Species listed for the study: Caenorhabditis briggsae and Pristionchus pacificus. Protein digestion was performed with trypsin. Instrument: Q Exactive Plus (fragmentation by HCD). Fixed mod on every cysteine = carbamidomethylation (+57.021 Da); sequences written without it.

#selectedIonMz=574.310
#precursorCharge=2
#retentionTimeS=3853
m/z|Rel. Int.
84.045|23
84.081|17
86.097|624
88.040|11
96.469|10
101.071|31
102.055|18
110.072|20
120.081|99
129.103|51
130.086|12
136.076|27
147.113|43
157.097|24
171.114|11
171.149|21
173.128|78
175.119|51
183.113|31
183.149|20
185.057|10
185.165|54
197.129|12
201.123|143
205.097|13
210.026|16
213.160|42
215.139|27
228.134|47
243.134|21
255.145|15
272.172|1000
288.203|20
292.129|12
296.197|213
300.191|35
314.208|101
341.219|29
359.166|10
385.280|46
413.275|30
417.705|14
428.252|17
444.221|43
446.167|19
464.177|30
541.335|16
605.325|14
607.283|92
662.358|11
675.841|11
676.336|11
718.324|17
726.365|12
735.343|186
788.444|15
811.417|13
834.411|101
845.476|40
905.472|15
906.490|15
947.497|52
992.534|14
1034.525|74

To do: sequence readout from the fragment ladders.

The precursor appears at m/z 574.310 with charge 2+; its neutral mass is 1146.605 Da.

y series, read from the C-terminus, starting from water plus a proton (19.018):
y1 175.119: +156.101 = R
y2 272.172: +97.053 = P
y4 444.221: +172.049 = possibly D + G (order not shown)
y5 607.283: +163.062 = Y
y6 735.343: +128.060 = Q
y7 834.411: +99.068 = V
y8 947.497: +113.086 = L/I
y9 1034.525: +87.028 = S
Delta mass, final y ion to intact peptide (MH+): 113.09 = L/I

We read the b series from the N-terminus, starting from a proton (1.007):
b2 201.123: +200.116 = possibly L/I + S, or T + V (order not shown)
b3 314.208: +113.085 = L/I
b4 413.275: +99.067 = V
b5 541.335: +128.060 = Q

From these steps alone: LSLVQY[gap 172.049]PR. Leu and Ile weigh the same, so both are written L.

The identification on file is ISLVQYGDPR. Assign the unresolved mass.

172.049 Da is GD, whose residues add up to 172.048.
Total: 1146.603 Da calculated, 1146.605 Da from the precursor.

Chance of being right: 99%
Ions assigned: 272.172 y2 | 86.097 imm. L/I | 296.197 b3-H2O | 735.343 y6 | 201.123 b2 | 834.411 y7 | 314.208 b3 | 607.283 y5 | 173.128 a2 | 1034.525 y9 | 185.165 int LV-CO | 947.497 y8 | 175.119 y1 | 228.134 int VQ | 385.280 a4 | 444.221 y4 | 213.160 int LV | 300.191 int SLV | 101.071 imm. Q | 183.113 b2-H2O | 464.177 int QYGD | 413.275 b4 | 341.219 int LVQ | 136.076 imm. Y | 84.045 imm. Q-NH3 | 428.252 int SLVQ | 541.335 b5 | 255.145 y2-NH3 | 417.705 y7^2+ | 292.129 int QY | 88.040 imm. D | 359.166 y6-H2O^2+